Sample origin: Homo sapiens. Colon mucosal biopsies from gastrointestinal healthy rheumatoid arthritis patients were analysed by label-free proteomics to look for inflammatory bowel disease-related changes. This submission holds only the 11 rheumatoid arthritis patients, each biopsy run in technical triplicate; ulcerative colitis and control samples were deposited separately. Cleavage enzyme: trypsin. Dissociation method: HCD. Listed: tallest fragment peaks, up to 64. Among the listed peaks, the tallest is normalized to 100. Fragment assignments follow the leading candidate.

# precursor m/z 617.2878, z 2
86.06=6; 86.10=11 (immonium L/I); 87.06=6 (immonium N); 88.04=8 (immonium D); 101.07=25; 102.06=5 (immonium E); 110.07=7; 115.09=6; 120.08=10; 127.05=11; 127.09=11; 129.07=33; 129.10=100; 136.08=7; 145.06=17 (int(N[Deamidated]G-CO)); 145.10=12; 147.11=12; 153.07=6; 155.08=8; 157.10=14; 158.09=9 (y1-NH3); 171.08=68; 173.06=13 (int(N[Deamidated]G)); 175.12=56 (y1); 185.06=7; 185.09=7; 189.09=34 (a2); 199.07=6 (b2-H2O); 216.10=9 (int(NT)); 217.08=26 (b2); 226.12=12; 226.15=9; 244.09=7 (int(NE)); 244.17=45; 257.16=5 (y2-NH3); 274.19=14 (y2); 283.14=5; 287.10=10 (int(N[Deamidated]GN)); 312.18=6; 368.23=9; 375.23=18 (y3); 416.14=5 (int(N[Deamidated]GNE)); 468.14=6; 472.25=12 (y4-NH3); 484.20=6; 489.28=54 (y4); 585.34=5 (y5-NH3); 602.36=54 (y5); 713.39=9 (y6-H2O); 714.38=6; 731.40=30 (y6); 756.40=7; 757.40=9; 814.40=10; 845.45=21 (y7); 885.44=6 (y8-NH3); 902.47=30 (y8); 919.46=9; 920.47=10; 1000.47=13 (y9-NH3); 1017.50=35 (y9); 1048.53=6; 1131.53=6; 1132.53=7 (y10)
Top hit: TDN[Deamidated]GNELNTVR - 0.99
PTMs: deamidation on N3
Monoisotopic mass: 1232.5633 Da
Error: -1.8 ppm
Protein: Fatty acid-binding protein, intestinal (FABP2, P12104)
Location: 97-107
Precursor neutral mass: 1232.561 Da